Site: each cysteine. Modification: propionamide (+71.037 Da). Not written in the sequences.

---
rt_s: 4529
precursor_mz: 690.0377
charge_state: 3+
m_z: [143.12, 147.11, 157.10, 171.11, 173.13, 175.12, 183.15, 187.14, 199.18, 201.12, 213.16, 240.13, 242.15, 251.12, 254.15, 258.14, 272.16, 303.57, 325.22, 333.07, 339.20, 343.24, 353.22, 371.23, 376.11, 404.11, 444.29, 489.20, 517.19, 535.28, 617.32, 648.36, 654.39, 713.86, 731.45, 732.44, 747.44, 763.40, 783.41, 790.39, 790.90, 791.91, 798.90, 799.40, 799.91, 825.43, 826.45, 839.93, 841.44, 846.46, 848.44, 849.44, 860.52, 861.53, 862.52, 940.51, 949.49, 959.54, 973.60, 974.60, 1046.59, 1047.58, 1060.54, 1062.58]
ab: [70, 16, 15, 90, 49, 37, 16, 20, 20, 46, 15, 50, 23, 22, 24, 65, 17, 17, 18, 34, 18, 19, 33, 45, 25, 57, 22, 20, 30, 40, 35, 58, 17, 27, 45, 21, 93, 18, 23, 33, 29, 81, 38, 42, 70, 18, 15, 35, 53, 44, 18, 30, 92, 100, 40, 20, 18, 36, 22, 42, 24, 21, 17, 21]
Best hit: none found
Neutral mass: 2067.091 Da

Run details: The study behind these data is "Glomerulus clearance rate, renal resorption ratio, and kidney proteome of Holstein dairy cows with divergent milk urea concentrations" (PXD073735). Organism(s): Bos taurus. Recorded for this sample: strain: German Holstein; material: kidney cortex and medulla; medium: total mixed ration, 15% crude protein. The digesting enzyme was trypsin. Which instrument? Q Exactive HF.